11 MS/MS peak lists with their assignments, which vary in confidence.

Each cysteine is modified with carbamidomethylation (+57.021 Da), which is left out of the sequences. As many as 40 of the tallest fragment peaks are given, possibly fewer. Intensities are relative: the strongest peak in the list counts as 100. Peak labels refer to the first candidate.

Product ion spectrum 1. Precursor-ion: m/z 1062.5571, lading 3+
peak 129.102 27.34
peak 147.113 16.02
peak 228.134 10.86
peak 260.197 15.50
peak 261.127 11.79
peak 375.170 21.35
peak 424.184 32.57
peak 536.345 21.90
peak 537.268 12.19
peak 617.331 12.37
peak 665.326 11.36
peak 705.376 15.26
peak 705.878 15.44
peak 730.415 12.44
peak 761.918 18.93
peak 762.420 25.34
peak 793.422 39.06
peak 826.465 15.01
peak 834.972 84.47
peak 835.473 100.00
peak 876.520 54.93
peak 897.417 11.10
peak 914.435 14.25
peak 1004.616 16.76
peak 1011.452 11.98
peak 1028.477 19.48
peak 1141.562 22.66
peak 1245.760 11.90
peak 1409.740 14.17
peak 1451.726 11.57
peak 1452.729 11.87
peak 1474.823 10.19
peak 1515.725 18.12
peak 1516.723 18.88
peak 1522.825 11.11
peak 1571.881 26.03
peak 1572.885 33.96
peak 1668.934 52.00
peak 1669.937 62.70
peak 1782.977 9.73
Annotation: 147.113 y_1 +K; 260.197 y_2 +L; 536.345 y_4 +YI; 876.520 y_7 +PKD; 1004.616 y_8 +K; 1245.760 y_10 +IQ; 1474.823 y_12 +ND; 1571.881 y_13 +P; 1668.934 y_14 +P; 834.972 y_14^2; 1782.977 y_15 +N; 914.435 b_8; 1028.477 b_9 +N; 1141.562 b_10 +I; 1515.725 b_13 +M(+15.99)LN; 129.102 y_1-H2O; 826.465 y_14-NH3^2; 1011.452 b_9-NH3; 1451.726 b_13-CH4SO; 228.134 int(IN); 261.127 int(IM(+15.99)); 375.170 int(NIM(+15.99)); 424.184 int(PPND); 537.268 int(PPNDI); 617.331 int(PKDYI); 665.326 int(PPNDIQ); 730.415 int(PKDYIL); 835.473 y_14^2 13C; 1452.729 b_13-CH4SO 13C; 1516.723 b_13 13C; 1572.885 y_13 13C; 1669.937 y_14 13C
Top hit: DKNNNNTINIM(+15.99)LNPPNDIQKPKDYILK as its M+2 isotope [98%]
Precursor neutral mass: 3184.649 Da (M+2 peak)

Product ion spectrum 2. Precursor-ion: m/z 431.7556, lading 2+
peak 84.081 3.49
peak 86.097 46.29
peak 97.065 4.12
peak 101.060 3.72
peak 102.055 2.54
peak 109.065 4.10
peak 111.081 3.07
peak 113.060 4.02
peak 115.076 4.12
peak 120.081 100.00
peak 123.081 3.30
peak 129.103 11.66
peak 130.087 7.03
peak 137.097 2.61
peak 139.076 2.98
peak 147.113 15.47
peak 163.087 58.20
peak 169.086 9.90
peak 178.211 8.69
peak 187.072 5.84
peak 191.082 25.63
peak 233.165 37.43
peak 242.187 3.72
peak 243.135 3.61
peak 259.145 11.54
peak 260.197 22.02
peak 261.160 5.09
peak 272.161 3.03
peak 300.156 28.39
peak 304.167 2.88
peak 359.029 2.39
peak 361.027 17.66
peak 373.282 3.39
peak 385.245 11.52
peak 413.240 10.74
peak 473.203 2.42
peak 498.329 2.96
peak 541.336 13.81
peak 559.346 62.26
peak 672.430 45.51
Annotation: 147.113 y_1 +K; 260.197 y_2 +L; 373.282 y_3 +L; 559.346 y_5 +EG; 672.430 y_6 +I; 129.103 y_1-H2O; 130.087 y_1-NH3; 242.187 y_2-H2O; 541.336 y_5-H2O; 187.072 int(EG); 243.135 int(IE); 300.156 int(IEG); 413.240 int(IEGL); 84.081 Imm-K-NH3; 86.097 Imm-L/I; 102.055 Imm-E; 120.081 Imm-F
Top hit: (+42.01)-FIEGLLK as its M+1 isotope [90%]
Precursor neutral mass: 861.497 Da (M+1 peak)

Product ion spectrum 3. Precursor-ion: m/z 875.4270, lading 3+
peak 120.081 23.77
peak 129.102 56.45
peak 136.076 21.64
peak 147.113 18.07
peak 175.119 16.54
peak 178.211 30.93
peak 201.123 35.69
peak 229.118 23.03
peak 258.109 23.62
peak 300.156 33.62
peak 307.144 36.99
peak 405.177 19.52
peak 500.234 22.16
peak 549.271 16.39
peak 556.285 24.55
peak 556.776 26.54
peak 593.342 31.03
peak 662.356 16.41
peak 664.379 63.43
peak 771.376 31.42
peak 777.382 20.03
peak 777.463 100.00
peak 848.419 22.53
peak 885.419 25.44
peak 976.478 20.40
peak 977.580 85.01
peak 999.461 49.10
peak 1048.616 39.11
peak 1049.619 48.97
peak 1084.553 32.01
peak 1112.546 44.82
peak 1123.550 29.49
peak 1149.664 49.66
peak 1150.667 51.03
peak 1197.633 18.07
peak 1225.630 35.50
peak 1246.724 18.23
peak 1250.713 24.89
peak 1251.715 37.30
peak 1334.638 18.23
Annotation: 147.113 y_1 +K; 307.144 y_2 +C; 549.271 y_4 +LE; 662.356 y_5 +L; 777.382 y_6 +D; 848.419 y_7 +A; 976.478 y_8 +Q; 1123.550 y_9 +F; 556.285 b_6; 771.376 b_8 +SQ; 885.419 b_9 +N; 999.461 b_10 +N; 500.234 b_10^2; 1112.546 b_11 +L; 556.776 b_11^2; 1225.630 b_12 +L; 129.102 y_1-H2O; 1334.638 y_11-CH4SO; 120.081 b_2-NH3^2; 1084.553 a_11; 1197.633 a_12; 300.156 int(ADL)
Top hit: RVDGGASQNNLLM(+15.99)QFQADLLECK as its M+1 isotope [99%]
Precursor neutral mass: 2623.259 Da (M+1 peak)

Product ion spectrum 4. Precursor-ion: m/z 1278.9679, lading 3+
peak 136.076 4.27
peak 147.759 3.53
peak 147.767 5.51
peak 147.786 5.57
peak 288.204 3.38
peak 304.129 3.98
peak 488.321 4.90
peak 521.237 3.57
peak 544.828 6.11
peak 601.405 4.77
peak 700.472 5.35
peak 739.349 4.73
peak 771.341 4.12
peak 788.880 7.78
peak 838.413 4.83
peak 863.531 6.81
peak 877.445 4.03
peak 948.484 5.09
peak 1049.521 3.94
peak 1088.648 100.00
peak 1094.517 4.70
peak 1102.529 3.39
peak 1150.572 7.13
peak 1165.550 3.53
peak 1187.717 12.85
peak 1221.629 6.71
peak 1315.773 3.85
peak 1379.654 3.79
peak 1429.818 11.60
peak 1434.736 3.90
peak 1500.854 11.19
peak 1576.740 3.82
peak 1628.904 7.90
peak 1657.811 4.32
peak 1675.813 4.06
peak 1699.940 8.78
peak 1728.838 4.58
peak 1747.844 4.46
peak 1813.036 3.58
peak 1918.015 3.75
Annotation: no ion series assigned
Top hit: no confident match
Precursor neutral mass: 3833.882 Da

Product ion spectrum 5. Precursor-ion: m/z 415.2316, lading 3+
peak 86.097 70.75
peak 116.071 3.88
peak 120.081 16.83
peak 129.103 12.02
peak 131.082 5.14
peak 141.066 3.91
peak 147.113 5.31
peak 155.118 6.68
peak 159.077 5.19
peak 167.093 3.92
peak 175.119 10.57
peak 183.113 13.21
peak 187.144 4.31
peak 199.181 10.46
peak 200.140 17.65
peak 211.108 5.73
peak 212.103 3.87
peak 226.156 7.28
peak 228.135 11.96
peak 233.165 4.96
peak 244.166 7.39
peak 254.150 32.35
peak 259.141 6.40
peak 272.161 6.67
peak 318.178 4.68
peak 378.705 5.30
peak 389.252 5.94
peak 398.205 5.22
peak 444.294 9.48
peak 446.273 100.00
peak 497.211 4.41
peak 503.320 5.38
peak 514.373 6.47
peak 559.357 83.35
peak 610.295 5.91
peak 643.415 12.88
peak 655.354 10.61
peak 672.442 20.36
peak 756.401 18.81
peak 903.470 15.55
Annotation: 147.113 y_1 +K; 131.082 y_2^2 +N; 318.178 y_3 +G; 446.273 y_4 +K; 559.357 y_5 +L; 672.442 y_6 +I; 129.103 y_1-H2O; 86.097 Imm-L/I
Top hit: N(+0.98)DIIN(+0.98)ILKGNK [80%]; else N(+0.98)DIINILKGNK as its M+1 isotope [5%]
The 1 Da shift has two readings: isotope or deamidation.
Precursor neutral mass: 1242.673 Da

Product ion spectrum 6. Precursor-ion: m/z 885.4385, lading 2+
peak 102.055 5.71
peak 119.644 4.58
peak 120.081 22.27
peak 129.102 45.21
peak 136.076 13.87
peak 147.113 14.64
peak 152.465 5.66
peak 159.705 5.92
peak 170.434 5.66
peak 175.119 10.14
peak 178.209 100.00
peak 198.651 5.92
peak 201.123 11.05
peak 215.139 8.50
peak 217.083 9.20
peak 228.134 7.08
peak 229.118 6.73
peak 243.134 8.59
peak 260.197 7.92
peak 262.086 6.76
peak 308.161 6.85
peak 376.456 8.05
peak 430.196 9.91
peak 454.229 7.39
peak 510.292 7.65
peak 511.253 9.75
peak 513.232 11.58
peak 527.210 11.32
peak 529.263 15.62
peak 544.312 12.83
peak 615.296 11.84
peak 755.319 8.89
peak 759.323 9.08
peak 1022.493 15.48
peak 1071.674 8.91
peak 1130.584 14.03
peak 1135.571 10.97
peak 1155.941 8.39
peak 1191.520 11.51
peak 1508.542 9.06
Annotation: no ion series assigned
Top hit: unidentified
Precursor neutral mass: 1768.862 Da

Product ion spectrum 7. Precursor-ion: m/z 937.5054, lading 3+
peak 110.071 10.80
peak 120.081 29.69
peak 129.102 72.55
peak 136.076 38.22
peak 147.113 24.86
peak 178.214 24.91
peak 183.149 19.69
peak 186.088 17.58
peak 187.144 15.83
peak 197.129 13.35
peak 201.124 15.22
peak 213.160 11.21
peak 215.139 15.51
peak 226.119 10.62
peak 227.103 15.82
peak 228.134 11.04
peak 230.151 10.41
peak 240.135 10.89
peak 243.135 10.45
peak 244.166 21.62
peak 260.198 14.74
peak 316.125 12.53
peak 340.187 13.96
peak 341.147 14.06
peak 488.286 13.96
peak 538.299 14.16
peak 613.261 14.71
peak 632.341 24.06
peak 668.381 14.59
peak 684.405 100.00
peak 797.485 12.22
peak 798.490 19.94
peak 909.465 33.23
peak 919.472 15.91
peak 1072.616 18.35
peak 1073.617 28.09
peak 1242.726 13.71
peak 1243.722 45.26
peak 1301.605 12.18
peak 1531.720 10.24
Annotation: no ion series assigned
Top hit: unassigned
Precursor neutral mass: 2809.494 Da

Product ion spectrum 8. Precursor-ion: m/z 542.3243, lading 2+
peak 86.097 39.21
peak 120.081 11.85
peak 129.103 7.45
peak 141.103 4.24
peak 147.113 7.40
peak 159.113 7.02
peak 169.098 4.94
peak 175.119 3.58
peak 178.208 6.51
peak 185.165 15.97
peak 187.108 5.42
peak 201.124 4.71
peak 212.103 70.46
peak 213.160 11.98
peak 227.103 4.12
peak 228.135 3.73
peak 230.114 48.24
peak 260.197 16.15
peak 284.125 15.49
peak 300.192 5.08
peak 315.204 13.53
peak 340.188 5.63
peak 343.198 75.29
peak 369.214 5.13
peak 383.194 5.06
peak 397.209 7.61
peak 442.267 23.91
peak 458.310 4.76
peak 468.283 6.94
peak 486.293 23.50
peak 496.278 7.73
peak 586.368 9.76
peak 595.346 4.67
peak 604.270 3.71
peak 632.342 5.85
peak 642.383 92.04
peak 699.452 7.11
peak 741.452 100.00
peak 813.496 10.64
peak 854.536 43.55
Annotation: 147.113 y_1 +K; 260.197 y_2 +L; 486.293 y_4 +PE; 642.383 y_6 +VG; 741.452 y_7 +V; 854.536 y_8 +I; 129.103 y_1-H2O; 468.283 y_4-H2O; 201.124 a_2; 185.165 int(VI-CO); 213.160 int(VI); 227.103 int(PE); 284.125 int(GPE); 340.188 int(PEL); 383.194 int(VGPE); 397.209 int(GPEL); 86.097 Imm-L/I
Top hit: (+42.01)-SVIVVGPELK as its M+1 isotope [90%]
Precursor neutral mass: 1082.634 Da (M+1 peak)

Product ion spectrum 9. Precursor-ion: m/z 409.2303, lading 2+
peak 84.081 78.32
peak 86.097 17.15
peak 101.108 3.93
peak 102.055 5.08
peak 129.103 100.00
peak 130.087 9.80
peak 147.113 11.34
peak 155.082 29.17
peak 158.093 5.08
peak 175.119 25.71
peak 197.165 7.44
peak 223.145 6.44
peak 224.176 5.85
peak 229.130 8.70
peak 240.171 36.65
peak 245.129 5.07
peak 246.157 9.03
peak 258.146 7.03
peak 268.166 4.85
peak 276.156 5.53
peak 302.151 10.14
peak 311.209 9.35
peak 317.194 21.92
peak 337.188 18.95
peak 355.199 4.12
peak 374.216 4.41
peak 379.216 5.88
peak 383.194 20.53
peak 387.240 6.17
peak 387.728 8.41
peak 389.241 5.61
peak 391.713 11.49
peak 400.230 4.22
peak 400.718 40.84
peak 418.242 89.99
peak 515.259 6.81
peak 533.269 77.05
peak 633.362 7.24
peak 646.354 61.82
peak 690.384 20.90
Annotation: no ion series assigned
Top hit: unidentified
Precursor neutral mass: 816.446 Da

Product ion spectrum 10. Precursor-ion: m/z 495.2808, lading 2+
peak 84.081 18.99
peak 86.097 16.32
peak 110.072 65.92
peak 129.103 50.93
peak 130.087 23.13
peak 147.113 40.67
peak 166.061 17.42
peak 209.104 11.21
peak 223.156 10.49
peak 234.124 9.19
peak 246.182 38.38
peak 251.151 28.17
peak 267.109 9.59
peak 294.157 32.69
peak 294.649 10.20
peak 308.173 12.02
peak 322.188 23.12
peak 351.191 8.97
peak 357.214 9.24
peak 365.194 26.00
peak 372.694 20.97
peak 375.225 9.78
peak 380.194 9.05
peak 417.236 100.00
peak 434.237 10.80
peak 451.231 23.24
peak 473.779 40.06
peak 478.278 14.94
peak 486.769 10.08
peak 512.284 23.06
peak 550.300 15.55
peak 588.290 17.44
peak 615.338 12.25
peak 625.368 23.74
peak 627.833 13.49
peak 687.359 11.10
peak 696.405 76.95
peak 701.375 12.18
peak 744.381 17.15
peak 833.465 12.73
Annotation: 147.113 y_1 +K; 246.182 y_2 +V; 375.225 y_3 +E; 512.284 y_4 +H; 625.368 y_5 +I; 696.405 y_6 +A; 833.465 y_7 +H; 417.236 y_7^2; 129.103 y_1-H2O; 130.087 y_1-NH3; 357.214 y_3-H2O; 209.104 int(HA); 223.156 int(IH-CO); 251.151 int(IH); 267.109 int(HE); 322.188 int(HAI); 380.194 int(IHE); 451.231 int(AIHE); 84.081 Imm-K-NH3; 86.097 Imm-L/I; 110.072 Imm-H
Top hit: (+42.01)-IHAIHEVK as its M+1 isotope [90%]
Precursor neutral mass: 988.547 Da (M+1 peak)

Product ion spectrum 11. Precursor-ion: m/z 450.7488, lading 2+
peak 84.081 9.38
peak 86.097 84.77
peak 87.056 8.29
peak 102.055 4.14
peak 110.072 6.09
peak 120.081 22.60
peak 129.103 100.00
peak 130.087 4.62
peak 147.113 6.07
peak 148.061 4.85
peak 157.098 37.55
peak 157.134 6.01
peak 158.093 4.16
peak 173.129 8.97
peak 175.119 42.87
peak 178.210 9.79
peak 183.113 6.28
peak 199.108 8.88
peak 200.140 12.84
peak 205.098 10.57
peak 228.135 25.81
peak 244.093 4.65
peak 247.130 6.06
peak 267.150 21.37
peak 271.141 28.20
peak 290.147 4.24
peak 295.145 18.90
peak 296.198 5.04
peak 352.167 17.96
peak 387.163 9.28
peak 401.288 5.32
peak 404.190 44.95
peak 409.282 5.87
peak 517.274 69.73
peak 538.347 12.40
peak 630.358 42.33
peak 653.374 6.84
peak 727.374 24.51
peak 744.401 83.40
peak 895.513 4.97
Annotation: 175.119 y_1 +R; 290.147 y_2 +D; 404.190 y_3 +N; 517.274 y_4 +L; 630.358 y_5 +I; 158.093 y_1-NH3; 387.163 y_3-NH3; 86.097 Imm-L/I; 87.056 Imm-N
Top hit: (+42.01)-N(+0.98)IILNDR [50%]; else (+42.01)-NIILNDR as its M+1 isotope [40%]
The 1 Da shift has two readings: isotope or deamidation.
Precursor neutral mass: 899.483 Da

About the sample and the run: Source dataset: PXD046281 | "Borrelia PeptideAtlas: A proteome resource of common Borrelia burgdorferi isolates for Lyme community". The origin of the sample is Borreliella burgdorferi. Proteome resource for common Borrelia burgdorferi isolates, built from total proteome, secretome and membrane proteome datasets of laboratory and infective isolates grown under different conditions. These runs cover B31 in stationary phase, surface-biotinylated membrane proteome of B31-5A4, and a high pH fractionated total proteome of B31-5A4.